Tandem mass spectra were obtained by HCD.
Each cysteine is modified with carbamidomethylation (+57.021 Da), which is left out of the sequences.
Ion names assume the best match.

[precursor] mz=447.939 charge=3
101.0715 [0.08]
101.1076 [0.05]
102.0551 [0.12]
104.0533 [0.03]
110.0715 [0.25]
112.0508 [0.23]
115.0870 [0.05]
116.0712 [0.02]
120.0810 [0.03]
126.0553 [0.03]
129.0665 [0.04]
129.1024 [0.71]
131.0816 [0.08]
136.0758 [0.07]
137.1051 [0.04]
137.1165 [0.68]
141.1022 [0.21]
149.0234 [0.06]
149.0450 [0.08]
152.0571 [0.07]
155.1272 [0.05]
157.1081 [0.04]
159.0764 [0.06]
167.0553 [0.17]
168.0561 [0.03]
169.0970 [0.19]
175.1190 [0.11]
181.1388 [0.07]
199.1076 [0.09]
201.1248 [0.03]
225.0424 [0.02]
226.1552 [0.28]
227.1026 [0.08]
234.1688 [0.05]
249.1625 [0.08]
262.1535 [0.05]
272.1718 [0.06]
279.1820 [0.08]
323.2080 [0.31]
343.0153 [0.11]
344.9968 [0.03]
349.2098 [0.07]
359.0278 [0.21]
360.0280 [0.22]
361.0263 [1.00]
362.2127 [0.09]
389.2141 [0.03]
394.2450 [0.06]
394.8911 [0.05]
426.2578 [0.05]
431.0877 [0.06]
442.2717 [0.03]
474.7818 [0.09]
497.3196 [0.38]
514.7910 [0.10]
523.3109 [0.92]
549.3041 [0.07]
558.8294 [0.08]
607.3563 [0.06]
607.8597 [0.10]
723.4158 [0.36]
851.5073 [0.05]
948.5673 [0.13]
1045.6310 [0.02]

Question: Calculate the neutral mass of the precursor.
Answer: 1340.795 Da, where the mass equals 3 times (m/z − 1.00728).

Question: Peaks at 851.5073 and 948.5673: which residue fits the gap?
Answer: Difference 97.0600, in line with proline (P) (residue mass 97.0528).

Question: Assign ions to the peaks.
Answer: 175.1190 -> y1, 272.1718 -> y2, 497.3196 -> y4, 249.1625 -> y4^2, 723.4158 -> y6, 362.2127 -> y6^2, 851.5073 -> y7, 426.2578 -> y7^2, 948.5673 -> y8, 474.7818 -> y8^2, 523.3109 -> y9^2, 349.2098 -> y9^3, 558.8294 -> y10^2, 607.3563 -> y11^2, 226.1552 -> b2, 394.2450 -> b4, 157.1081 -> y1-18, 279.1820 -> b3-18, 101.1076 -> a1, 323.2080 -> int. PPK, 549.3041 -> int. PPKPE, 102.0551 -> Imm-E

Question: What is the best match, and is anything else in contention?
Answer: KPAPPKPEPKPR - very strong